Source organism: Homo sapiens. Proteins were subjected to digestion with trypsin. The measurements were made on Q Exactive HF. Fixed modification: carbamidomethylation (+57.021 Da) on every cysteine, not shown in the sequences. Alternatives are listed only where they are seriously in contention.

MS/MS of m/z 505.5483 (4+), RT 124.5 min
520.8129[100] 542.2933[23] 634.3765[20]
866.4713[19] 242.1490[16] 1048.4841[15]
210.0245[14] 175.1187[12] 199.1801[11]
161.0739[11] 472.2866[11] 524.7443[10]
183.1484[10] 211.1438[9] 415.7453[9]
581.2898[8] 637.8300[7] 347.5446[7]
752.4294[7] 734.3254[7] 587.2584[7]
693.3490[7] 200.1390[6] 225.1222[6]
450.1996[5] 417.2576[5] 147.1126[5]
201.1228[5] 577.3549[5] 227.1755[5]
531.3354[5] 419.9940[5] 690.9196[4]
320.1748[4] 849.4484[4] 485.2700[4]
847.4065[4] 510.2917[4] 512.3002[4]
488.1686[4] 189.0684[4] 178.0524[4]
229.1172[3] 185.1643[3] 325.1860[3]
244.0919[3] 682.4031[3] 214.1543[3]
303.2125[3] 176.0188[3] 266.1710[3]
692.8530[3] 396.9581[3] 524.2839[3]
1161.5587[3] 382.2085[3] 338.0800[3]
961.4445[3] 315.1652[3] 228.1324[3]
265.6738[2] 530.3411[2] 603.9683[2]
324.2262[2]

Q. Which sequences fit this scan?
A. {"KEGGLGPLNIPLLADVTRR": "99%"}

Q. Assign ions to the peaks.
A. 175.12 y1; 531.34 y4; 266.17 y4^2; 415.75 y7^2; 472.29 y8^2; 520.81 y9^2; 347.54 y9^3; 577.35 y10^2; 634.38 y11^2; 690.92 y12^2; 315.17 b3; 485.27 b5; 542.29 b6; 320.17 b7^2; 752.43 b8; 866.47 b9; 682.40 y12-NH3^2; 524.28 b6-H2O; 849.45 b9-NH3; 183.15 int. PL-CO; 199.18 int. LL-CO; 200.14 int. LN-CO; 201.12 int. VT; 211.14 int. PL; 227.18 int. LL; 228.13 int. LN; 244.09 int. EGG; 324.23 int. IPL; 325.19 int. PLN; 382.21 int. GPLN; 510.29 int. PLLAD

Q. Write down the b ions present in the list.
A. b3, b5, b6, b7, b8 and b9.